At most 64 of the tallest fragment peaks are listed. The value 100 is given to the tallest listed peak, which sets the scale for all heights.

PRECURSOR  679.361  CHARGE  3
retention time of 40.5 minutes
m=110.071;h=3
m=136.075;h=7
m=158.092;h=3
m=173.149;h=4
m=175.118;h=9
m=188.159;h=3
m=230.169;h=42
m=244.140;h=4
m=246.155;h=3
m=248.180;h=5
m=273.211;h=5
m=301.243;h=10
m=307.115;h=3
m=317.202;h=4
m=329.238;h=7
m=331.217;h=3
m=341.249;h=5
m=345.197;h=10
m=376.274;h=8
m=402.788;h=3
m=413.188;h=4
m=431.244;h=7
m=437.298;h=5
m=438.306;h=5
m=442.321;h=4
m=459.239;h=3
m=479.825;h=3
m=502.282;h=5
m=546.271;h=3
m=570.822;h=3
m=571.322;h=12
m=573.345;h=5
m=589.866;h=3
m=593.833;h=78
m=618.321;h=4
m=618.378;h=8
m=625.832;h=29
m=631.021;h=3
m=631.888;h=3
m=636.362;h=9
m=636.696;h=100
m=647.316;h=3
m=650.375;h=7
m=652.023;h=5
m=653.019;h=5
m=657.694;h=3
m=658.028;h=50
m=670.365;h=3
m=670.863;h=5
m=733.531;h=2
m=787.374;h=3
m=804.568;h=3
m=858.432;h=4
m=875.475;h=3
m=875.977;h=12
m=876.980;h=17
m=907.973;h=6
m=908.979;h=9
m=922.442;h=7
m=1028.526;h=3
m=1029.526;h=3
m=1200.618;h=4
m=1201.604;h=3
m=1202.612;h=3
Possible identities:
- [TMT6plex]-DNSTM[Oxidation]GYM[Oxidation]AAK[TMT6plex]K[TMT6plex]	probable, 90%
Modifications: a TMT 6/10/11-plex tag on the N-terminus, oxidation on M5, oxidation on M8, a TMT 6/10/11-plex tag on K11 and a TMT 6/10/11-plex tag on K12 | Backbone bonds with an ion: 8 of 11 | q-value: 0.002 | Residues the ladder does not order: M5-M8
Fragment annotation: immonium Y 136.075, whole tag 230.169, a(1) 317.202, b(1) 345.197, y(1) 376.274, y(3)++ 402.788, a(2) 431.244, y(4)++ 438.306, b(2) 459.239, b(3) 546.271, b(4) 647.316, precursor-CH4SO+++ 658.028, y(2) 733.531, b(6)-CH4SO 787.374, y(3) 804.568

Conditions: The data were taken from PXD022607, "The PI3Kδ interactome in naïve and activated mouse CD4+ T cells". organism=Mus musculus. Sample details: material: CD4+ T cell blasts; extract: streptavidin affinity purification; mixed: p110δ-AviTag vs control pull-down, unstimulated vs TCR-stimulated. The protease here was trypsin. Peptides were fragmented with HCD and the spectra were recorded on Q Exactive Plus.